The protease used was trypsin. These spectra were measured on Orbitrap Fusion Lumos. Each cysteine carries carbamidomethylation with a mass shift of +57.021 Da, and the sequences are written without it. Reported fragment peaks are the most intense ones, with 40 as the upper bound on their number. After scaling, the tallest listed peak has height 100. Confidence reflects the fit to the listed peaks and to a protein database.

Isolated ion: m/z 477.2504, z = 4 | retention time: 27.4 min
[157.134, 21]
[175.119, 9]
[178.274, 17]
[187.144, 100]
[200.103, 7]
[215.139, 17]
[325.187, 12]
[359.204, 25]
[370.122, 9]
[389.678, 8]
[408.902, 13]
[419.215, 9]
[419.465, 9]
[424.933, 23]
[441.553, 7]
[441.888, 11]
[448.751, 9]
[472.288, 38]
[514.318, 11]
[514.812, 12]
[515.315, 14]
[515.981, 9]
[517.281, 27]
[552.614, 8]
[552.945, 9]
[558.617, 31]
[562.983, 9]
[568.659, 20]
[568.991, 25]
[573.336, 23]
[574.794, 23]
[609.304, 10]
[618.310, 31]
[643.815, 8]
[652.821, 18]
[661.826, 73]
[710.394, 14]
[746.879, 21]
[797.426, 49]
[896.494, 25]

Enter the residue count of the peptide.
Residues: 18.

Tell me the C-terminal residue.
The residue is arginine (R).

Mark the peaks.
175.119 (y1), 573.336 (y5), 710.394 (y6), 797.426 (y7), 896.494 (y8), 448.751 (y8^2), 517.281 (y9^2), 574.794 (y10^2), 618.310 (y11^2), 661.826 (y12^2), 441.553 (y12^3), 746.879 (y14^2), 215.139 (b2), 609.304 (y11-18^2), 652.821 (y12-18^2), 325.187 (b3-18), 187.144 (a2), 200.103 (int. QA), 441.888 (y12^3 isotope)

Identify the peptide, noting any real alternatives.
TLQAGLSSN(deam)HVSHGEVLR, firm

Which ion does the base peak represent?
m/z 187.144 is assigned as a2, that is, the first 2 residues (TL), charge 1+, minus CO.